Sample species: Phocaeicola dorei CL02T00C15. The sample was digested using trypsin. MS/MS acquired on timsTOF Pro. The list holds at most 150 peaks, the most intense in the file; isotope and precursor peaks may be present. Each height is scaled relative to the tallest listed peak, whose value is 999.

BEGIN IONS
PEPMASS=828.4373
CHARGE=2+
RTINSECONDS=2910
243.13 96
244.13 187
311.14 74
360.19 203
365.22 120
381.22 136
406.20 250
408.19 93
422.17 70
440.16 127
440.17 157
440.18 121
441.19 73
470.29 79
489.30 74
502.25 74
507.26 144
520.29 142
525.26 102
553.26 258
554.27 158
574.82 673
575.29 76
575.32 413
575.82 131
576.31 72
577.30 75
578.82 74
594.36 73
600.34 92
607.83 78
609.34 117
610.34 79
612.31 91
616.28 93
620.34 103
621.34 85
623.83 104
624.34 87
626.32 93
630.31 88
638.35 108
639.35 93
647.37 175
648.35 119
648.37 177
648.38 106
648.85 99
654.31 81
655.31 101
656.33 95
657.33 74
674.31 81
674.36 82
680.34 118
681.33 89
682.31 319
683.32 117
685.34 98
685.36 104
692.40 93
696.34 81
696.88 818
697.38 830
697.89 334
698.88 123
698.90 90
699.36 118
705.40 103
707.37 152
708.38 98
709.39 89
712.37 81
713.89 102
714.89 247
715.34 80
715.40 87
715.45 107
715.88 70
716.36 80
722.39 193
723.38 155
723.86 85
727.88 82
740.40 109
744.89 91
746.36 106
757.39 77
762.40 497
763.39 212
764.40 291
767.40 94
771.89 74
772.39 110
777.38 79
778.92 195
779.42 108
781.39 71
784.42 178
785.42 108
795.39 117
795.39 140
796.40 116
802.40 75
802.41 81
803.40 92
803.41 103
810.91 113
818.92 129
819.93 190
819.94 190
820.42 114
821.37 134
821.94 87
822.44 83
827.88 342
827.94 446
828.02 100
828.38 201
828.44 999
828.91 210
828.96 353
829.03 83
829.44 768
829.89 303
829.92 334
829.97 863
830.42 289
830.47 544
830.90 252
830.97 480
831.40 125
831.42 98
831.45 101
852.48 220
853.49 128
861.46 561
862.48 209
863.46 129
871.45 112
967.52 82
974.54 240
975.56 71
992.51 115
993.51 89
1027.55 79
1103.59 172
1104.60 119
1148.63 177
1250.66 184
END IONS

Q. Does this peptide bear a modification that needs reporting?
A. No, none.

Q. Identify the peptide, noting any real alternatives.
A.
#1 LEYFEIVDGTTLQK - 90%

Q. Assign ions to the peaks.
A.
m/z 243.13: b2
m/z 406.20: b3
m/z 422.17: int. EYF-H2O
m/z 440.18: int. EYF
m/z 441.19: int. EYF M+1
m/z 489.30: y4
m/z 553.26: b4
m/z 554.27: b4 M+1
m/z 647.37: y6
m/z 648.38: y6 M+1
m/z 654.31: a5
m/z 682.31: b5
m/z 683.32: b5 M+1
m/z 707.37: y12^2
m/z 762.40: y7
m/z 767.40: a6
m/z 771.89: y13^2
m/z 772.39: y13^2 M+1
m/z 777.38: b6-H2O
m/z 795.39: b6
m/z 796.40: b6 M+1
m/z 861.46: y8
m/z 974.54: y9
m/z 975.56: y9 M+1
m/z 1103.59: y10
m/z 1104.60: y10 M+1
m/z 1250.66: y11

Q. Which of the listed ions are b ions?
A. b2, b3, b4, b5 and b6.